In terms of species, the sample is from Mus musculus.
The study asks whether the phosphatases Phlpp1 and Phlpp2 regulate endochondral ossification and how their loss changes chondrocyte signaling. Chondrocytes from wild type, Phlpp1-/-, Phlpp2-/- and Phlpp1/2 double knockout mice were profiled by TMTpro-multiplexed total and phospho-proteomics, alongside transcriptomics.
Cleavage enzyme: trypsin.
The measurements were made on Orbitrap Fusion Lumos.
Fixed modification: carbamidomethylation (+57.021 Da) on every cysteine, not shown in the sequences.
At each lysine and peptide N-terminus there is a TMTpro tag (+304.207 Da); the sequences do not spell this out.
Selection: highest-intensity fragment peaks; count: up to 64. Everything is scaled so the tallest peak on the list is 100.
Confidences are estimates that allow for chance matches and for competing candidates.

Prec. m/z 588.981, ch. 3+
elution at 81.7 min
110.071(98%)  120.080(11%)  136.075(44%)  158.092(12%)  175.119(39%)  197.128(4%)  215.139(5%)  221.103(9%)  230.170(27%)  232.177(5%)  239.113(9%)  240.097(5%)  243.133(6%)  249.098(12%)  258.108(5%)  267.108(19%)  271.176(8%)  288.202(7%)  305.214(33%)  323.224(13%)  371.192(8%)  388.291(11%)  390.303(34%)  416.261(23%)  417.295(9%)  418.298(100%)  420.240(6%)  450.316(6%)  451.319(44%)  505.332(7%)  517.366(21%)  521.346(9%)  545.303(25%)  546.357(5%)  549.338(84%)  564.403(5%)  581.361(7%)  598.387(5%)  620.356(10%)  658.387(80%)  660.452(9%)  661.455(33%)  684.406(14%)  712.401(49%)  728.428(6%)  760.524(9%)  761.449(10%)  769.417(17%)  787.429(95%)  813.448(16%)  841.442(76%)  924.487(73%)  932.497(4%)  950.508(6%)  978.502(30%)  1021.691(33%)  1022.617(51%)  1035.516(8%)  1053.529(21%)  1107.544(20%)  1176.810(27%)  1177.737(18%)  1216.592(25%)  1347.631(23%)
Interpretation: LMYEHELEQLR - confident
Modified residues: only the fixed ones; Elemental formula: C72[13C]7H126N18[15N]2O23S; Calculated monoisotopic mass: 1763.9201 Da; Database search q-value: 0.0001; Precursor neutral mass: 1763.921 Da
Assignments: imm H at 110.071 | imm Y at 136.075 | y(1)-NH3 at 158.092 | y(1) at 175.119 | int EL-CO at 215.139 | int EH-CO at 239.113 | int EQ-H2O at 240.097 | int EL at 243.133 | int EH-H2O at 249.098 | int EQ at 258.108 | int EH at 267.108 | y(2)-NH3 at 271.176 | y(2) at 288.202 | cleaved tag at 305.214 | int LEQ at 371.192 | a(1) at 390.303 | y(3) at 416.261 | b(1) at 418.298 | a(2) at 521.346 | y(4) at 545.303 | b(2) at 549.338 | y(5) at 658.387 | a(3) at 684.406 | b(3) at 712.401 | y(6)-H2O at 769.417 | y(6) at 787.429 | a(4) at 813.448 | b(4) at 841.442 | y(7) at 924.487 | a(5) at 950.508 | b(5) at 978.502 | y(8)-H2O at 1035.516 | y(8) at 1053.529 | b(6) at 1107.544 | y(9) at 1216.592 | y(10) at 1347.631